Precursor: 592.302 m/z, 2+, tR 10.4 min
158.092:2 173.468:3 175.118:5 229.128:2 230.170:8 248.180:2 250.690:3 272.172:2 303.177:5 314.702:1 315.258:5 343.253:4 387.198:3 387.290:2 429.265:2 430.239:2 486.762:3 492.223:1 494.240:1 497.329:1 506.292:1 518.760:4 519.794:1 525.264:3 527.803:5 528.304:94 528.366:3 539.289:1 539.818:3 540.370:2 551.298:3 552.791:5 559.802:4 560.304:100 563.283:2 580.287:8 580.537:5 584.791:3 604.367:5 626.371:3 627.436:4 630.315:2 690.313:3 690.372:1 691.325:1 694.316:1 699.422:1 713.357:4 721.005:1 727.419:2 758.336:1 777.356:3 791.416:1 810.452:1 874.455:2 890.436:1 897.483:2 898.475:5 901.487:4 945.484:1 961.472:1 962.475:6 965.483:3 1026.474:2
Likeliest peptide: (tmt)-LM(ox)AETM(ox)AR (probable, 90%)
Elemental formula: C45[13C]4H87N12[15N]O16S2 | Calculated mass: 1182.5940 Da | Explained intensity: 39% | Source protein: methylcrotonoyl-CoA carboxylase (CTHT_0013320, G0S1E6) | Protein positions: 107-114 | Species: Chaetomium thermophilum
Identified fragments:
y1-17: 158.09
y1: 175.12
y2-17: 229.13
tag ion: 230.17
a1: 315.26
b1: 343.25
y4-64: 430.24
y4: 494.24
b3-64: 497.33
precursor-64^2: 560.30
b4-64: 626.37
y6-64: 630.32
b4: 690.37
y6: 694.32
b5-64: 727.42
y7-64: 777.36
b5: 791.42
b6-64: 874.46
b7-64: 945.48

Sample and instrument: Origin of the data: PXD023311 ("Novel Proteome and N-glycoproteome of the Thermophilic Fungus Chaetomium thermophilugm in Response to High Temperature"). The sample comes from Thermochaetoides thermophila. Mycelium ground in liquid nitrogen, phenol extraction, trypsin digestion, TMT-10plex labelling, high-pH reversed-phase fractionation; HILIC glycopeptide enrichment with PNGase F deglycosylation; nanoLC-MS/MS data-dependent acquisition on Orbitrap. Experimental condition: strain: CGMCC 3.17990; material: mycelium; medium: CCM medium; time: 3 days growth; temperature: 30, 50 and 55 °C mixed in one TMT set; fraction: 16. Digested with trypsin. Instrument used: Q Exactive Plus. Fragmentation used: HCD.